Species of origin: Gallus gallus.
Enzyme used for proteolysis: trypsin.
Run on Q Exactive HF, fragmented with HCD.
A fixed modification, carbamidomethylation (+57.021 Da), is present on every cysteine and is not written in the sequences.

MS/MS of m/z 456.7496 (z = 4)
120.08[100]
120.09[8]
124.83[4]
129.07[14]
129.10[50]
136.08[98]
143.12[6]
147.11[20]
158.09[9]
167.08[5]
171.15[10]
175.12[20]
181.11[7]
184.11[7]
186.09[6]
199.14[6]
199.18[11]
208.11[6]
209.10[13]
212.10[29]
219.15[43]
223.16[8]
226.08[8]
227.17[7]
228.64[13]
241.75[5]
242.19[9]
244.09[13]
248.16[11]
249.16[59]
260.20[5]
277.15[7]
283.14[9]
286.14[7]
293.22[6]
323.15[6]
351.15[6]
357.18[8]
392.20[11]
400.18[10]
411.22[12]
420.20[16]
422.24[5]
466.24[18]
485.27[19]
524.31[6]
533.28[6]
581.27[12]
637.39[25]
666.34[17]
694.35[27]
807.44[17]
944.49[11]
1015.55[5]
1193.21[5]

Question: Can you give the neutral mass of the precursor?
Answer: Neutral mass: 1822.969 Da; formula: (m/z − 1.00728) × 4.

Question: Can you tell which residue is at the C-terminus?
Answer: Residue: arginine (R).

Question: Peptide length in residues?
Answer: Residues: 15.

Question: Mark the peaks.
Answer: immonium Y = 136.08, y1-NH3 = 158.09, y1 = 175.12, b2 = 242.19, internal PNA = 283.14, internal NAH = 323.15, internal NEI = 357.18, internal PNAH = 420.20, y3 = 466.24, b4 = 485.27, internal PNAHI = 533.28, y4 = 581.27, y5 = 694.35, y6 = 807.44, y7 = 944.49

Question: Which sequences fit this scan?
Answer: LKNEIPNAHILDQYR
P(correct): 99%

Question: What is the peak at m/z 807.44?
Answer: m/z 807.44 is due to y6, that is, the last 6 residues (ILDQYR), charge 1+.